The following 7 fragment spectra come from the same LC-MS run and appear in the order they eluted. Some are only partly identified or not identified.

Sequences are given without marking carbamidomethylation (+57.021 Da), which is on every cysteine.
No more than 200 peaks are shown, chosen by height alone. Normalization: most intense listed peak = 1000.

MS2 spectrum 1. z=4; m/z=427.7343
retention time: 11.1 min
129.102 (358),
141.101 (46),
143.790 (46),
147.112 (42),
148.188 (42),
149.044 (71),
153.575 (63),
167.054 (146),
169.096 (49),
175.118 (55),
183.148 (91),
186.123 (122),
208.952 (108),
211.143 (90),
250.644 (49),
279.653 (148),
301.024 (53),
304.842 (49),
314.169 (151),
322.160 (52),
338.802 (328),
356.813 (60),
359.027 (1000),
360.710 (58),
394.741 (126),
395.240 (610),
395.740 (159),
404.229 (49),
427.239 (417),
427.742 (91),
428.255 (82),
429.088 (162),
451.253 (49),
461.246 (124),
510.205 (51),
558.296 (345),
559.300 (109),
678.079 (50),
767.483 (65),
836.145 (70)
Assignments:
ion	m/z
y1	175.118
y6^2+	279.653
y4	404.229
y5	461.246
y6	558.296
y6 isotope	559.300
Best hit: NGSVVRPSPAGKPGGATR
Conf.: 60%
Other candidates: something unlisted (40%)
Neutral mass: 1706.908 Da

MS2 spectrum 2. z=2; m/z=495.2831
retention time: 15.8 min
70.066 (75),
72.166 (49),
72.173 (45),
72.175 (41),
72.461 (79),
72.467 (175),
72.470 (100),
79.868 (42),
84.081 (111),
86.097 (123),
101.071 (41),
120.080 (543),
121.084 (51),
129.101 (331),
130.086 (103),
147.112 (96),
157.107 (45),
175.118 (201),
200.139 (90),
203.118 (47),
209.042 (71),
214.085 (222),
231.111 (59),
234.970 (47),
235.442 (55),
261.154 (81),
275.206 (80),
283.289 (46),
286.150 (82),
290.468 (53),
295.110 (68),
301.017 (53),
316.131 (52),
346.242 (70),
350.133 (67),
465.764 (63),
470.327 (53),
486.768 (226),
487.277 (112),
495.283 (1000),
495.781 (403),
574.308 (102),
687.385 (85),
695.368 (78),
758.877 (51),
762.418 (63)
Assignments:
ion	m/z
imm(L/I)	86.097
imm(Q)	101.071
imm(F)	120.080
imm(F) isotope	121.084
y1-H2O	157.107
y1	175.118
y2-NH3	286.150
parent-NH3^2+	486.768
parent^2+	495.283
parent^2+ isotope	495.781
b5	574.308
b6	687.385
y6	762.418
Best hit: RAFQAIQR
Conf.: 70%
Other candidates: something unlisted (30%)
Neutral mass: 988.552 Da

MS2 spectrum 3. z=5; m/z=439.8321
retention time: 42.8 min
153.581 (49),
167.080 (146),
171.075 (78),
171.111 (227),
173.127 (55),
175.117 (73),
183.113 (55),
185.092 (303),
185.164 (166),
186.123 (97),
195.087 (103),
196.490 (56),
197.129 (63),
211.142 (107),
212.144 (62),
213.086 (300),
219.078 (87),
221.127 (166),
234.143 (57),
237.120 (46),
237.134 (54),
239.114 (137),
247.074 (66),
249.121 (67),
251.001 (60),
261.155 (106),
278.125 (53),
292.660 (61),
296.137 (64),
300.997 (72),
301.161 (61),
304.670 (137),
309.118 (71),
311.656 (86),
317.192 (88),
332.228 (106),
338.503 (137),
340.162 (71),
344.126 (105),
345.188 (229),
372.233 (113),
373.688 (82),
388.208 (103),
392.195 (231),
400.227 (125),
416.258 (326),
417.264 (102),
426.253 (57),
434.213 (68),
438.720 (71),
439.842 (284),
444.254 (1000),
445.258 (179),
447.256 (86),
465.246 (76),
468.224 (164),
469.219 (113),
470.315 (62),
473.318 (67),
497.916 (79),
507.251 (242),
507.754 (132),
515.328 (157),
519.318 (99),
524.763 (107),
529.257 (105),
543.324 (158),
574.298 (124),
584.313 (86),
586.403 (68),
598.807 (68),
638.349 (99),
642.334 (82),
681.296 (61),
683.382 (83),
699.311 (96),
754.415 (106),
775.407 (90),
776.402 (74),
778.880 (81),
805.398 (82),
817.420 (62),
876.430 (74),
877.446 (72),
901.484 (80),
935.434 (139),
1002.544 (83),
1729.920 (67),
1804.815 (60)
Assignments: -
Best hit: none found
Neutral mass: 2194.124 Da

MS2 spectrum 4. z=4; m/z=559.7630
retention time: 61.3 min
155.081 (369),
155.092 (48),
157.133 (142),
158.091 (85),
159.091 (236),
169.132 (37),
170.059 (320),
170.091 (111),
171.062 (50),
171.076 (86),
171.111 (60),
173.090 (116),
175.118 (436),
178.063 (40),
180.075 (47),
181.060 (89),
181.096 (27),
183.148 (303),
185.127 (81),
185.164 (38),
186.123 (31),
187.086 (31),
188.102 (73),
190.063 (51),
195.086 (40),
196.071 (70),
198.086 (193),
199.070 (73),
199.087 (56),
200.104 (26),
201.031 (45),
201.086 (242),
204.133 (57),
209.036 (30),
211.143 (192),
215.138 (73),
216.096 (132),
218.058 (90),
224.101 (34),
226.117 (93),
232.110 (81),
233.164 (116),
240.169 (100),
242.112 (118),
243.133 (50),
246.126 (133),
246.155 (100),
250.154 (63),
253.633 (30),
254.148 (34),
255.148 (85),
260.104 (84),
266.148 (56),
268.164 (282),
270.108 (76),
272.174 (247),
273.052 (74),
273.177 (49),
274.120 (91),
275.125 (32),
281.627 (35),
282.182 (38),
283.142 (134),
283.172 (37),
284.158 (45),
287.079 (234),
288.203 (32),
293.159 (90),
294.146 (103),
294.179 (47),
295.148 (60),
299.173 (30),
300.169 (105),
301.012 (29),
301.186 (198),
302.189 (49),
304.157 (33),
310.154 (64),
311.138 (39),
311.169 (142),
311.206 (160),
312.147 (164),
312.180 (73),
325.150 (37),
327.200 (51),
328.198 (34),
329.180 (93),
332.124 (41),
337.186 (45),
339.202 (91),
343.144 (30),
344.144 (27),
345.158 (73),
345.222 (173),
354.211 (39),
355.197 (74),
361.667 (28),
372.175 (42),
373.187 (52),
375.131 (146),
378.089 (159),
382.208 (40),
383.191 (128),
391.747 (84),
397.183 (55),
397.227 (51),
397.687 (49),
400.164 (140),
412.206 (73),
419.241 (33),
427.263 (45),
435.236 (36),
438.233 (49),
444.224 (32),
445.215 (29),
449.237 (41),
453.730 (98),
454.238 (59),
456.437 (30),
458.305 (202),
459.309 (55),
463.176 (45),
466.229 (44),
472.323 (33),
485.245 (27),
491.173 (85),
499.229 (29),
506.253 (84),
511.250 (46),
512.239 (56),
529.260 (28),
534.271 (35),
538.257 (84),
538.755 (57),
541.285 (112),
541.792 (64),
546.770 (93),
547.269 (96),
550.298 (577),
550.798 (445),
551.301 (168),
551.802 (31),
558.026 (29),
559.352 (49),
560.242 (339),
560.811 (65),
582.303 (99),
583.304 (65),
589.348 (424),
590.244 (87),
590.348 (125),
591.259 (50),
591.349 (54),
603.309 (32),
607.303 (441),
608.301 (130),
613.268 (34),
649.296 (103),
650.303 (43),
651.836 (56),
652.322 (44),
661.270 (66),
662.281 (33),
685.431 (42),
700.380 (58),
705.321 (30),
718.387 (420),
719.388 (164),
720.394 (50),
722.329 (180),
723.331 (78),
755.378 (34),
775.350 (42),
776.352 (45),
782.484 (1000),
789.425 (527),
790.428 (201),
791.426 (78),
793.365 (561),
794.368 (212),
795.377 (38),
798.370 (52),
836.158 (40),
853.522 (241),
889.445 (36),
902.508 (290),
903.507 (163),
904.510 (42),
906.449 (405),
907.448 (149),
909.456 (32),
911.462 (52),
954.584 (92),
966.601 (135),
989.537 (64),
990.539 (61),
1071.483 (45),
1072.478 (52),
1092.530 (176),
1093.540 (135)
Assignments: -
Best hit: no confident match
Neutral mass: 2235.023 Da
Some peaks fit a peptide that may have been co-isolated: QSLAEMIVAR, charge 2, m/z 559.30; its peaks: y1 175.118, b2 216.096, y2 246.155, b3 329.180, y3 345.222, y4 458.305, b5 529.260, y5 589.348, y6 718.387, y7 789.425, y8 902.508

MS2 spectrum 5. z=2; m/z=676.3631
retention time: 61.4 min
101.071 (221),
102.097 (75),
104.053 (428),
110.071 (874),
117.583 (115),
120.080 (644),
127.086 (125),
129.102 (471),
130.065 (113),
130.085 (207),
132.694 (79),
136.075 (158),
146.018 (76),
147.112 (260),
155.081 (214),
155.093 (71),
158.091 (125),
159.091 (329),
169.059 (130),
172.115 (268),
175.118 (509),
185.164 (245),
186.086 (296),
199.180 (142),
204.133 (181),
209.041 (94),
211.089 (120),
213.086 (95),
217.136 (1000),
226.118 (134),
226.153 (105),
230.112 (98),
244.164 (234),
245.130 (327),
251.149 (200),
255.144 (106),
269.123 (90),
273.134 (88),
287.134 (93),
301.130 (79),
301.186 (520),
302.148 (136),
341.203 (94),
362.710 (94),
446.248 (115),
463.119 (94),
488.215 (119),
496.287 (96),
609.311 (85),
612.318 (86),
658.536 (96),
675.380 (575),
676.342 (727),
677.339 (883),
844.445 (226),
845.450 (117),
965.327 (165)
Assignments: -
Best hit: no confident match
Neutral mass: 1350.712 Da

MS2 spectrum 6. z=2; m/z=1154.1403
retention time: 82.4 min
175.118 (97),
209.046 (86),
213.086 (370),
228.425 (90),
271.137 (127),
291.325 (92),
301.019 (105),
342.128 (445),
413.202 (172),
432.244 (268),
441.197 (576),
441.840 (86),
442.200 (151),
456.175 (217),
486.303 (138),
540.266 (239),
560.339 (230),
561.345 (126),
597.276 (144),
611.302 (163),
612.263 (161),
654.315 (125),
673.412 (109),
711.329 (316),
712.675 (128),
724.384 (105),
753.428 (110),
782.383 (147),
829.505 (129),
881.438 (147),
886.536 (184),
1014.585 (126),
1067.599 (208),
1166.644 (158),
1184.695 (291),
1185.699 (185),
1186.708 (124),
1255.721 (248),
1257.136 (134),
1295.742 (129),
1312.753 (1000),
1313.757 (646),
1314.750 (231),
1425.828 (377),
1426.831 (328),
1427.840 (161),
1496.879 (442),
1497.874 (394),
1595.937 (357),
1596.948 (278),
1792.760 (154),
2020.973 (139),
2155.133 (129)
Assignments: -
Best hit: no confident match
Neutral mass: 2306.266 Da

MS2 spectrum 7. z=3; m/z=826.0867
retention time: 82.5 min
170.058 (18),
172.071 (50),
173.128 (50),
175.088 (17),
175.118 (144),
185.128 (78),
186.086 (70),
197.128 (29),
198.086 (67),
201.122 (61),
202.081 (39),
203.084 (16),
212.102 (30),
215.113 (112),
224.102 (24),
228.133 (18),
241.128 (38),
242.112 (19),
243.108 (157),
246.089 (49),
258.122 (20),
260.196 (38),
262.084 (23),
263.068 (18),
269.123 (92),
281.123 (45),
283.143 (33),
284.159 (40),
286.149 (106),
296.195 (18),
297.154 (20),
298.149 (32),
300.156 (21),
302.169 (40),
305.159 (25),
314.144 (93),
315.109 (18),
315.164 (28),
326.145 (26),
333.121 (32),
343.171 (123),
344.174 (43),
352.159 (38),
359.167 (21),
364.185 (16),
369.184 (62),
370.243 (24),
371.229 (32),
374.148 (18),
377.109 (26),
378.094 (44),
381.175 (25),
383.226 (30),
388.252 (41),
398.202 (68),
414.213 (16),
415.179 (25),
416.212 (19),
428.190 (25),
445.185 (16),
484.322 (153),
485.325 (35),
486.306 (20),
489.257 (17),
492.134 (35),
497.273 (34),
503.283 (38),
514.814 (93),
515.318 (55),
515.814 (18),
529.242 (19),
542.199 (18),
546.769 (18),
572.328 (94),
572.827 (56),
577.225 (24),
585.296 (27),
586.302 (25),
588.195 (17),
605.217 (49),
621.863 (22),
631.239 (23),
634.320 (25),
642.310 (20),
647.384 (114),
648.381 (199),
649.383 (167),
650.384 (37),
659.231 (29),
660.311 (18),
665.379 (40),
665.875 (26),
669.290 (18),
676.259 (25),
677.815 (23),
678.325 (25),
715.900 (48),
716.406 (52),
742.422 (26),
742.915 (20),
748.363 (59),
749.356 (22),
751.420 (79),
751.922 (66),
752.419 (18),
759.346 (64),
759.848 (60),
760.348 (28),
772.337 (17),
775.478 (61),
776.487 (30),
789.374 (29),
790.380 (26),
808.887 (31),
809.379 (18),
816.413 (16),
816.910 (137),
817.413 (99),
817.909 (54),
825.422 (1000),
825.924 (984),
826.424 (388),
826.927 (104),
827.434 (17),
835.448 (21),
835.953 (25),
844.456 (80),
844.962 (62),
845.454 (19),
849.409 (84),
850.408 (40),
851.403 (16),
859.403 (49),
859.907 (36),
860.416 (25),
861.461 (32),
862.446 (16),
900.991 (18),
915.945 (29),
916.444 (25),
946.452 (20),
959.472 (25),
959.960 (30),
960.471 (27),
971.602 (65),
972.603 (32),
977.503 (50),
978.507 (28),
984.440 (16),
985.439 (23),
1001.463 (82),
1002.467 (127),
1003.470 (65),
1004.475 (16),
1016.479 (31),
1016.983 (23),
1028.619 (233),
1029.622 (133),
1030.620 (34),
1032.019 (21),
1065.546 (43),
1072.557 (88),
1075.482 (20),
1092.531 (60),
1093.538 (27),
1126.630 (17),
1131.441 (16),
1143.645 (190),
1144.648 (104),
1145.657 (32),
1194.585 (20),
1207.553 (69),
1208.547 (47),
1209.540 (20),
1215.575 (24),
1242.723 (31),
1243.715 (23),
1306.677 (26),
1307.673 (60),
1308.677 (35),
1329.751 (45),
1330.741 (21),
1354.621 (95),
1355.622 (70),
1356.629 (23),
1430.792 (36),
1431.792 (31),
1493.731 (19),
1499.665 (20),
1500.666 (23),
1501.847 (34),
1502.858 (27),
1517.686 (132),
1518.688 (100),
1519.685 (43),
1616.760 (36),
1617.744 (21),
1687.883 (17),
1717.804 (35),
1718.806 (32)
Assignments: -
Best hit: no reliable match
Neutral mass: 2475.238 Da
Some peaks fit a peptide that may have been co-isolated: AGGGAMNSLTVYFDDKTNMDQLK, charge 3, m/z 826.05; its peaks: b3 186.086, b4 243.108, y2 260.196, b5 314.144, b6 445.185, y4 503.283, y5 634.320, y6 748.363, b9 759.346, y7 849.409, y8 977.503, y9 1092.531, y12 1517.686, y13 1616.760, y14 1717.804

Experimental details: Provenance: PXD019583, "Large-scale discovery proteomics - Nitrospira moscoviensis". Species sampled: Nitrospira moscoviensis. The protease here was trypsin. The instrument was Q Exactive.